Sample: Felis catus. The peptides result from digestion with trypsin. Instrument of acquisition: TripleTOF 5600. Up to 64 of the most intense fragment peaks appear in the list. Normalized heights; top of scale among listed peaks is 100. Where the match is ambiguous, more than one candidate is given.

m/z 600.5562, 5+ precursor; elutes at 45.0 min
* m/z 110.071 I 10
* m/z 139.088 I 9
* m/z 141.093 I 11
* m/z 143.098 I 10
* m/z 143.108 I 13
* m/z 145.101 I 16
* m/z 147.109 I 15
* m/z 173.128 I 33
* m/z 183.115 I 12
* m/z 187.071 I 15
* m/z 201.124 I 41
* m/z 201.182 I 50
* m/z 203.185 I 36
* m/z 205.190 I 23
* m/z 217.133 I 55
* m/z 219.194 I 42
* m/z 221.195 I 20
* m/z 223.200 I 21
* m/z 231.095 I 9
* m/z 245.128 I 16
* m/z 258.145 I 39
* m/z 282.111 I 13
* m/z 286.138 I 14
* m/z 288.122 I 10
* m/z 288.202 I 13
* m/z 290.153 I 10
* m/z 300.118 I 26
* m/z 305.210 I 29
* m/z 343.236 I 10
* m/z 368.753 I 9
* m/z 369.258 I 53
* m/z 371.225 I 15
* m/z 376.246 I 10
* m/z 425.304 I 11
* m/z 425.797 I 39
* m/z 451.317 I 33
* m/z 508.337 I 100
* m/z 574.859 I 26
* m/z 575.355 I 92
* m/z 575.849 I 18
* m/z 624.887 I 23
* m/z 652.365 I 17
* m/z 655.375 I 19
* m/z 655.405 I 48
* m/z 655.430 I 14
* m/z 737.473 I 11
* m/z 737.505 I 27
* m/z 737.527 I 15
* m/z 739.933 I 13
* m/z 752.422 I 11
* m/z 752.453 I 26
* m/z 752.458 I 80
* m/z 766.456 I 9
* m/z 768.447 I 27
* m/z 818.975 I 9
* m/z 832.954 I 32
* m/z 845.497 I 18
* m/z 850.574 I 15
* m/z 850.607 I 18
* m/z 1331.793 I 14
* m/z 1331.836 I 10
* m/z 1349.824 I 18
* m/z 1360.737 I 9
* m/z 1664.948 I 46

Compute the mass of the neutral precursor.
Taking the proton mass 1.00728 off the m/z and then multiplying by 5 gives 2997.745 Da.

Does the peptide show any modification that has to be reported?
Reportable modification: yes; an iTRAQ 8-plex tag on the N-terminus, an iTRAQ 8-plex tag on K1 and an iTRAQ 8-plex tag on K20.

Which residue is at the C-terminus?
Residue: lysine (K).

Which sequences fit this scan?
* [iTRAQ8plex]-K[iTRAQ8plex]LPSDVTEGEVISLGLPFGK[iTRAQ8plex] (99%)

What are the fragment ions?
m/z 451.317: y(1) +K[iTRAQ8plex]
m/z 508.337: y(2) +G
m/z 655.405: y(3) +F
m/z 752.458: y(4) +P
m/z 737.505: b(1) +[iTRAQ8plex]-K[iTRAQ8plex]
m/z 369.258: b(1)++
m/z 850.607: b(2) +L
m/z 425.797: b(2)++
m/z 575.355: b(5)++ +PSD
m/z 624.887: b(6)++ +V
m/z 1349.824: b(7) +T
m/z 739.933: b(8)++ +E
m/z 768.447: b(9)++ +G
m/z 1664.948: b(10) +E
m/z 832.954: b(10)++
m/z 752.453: y(12)-NH3++
m/z 1331.793: b(7)-H2O
m/z 173.128: VT-CO internal
m/z 187.071: EG internal
m/z 201.124: VT internal
m/z 217.133: PF-CO internal
m/z 231.095: TE internal
m/z 245.128: PF internal
m/z 258.145: SLG internal
m/z 286.138: GEV internal
m/z 300.118: PSD internal
m/z 371.225: ISLG internal
m/z 305.210: intact tag

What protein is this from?
Polypyrimidine tract-binding protein 1 (PTBP1, A0ABI8A651), residues 132 to 151.

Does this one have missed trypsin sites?
Count: 1. Location: after K1.

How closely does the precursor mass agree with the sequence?
Computed m/z 600.5576, giving -2.4 ppm error.